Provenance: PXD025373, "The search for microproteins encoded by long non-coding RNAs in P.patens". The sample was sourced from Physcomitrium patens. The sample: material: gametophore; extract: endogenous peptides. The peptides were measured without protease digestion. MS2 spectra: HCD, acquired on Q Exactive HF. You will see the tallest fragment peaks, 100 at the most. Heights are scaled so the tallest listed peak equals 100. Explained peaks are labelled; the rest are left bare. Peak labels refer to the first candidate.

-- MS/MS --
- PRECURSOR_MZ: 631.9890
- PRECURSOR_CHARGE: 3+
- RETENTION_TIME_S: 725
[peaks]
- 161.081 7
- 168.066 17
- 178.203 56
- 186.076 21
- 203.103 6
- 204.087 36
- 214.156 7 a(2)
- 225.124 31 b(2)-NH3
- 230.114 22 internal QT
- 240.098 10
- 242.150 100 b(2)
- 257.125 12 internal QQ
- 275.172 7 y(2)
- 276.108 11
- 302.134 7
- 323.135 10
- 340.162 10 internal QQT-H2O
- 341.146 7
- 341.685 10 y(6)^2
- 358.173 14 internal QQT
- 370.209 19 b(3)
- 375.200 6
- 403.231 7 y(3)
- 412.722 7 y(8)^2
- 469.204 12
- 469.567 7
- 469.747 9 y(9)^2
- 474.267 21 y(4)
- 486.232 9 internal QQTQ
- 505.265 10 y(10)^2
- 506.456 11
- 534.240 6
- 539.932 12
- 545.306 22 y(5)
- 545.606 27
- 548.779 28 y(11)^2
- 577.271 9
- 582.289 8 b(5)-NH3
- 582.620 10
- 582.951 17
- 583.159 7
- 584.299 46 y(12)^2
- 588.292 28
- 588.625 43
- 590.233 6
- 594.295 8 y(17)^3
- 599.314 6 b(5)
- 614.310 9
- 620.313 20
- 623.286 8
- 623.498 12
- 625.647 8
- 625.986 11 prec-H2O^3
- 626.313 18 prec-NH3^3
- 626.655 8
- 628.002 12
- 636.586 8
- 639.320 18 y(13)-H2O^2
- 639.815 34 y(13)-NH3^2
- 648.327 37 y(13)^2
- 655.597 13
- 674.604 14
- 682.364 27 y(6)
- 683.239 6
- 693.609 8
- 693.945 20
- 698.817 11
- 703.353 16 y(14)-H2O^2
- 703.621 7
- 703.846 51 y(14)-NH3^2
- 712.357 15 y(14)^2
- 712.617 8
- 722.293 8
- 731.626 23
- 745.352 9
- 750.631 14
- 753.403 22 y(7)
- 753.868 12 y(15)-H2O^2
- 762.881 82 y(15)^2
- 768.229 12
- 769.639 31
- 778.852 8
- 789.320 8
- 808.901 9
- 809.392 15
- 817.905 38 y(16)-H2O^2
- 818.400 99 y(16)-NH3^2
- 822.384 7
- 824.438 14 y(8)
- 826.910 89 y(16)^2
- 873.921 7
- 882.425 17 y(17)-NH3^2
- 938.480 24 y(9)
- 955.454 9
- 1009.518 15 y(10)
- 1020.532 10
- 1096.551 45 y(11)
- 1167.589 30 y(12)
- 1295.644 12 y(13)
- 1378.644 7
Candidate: LQQTQQASANAAHAAQQK, probability 0.99
Mods: none
Elemental formula: C77H128N28O28
Calculated monoisotopic mass: 1892.9453 Da
Explained intensity: 61%
Observed mass: 1892.945 Da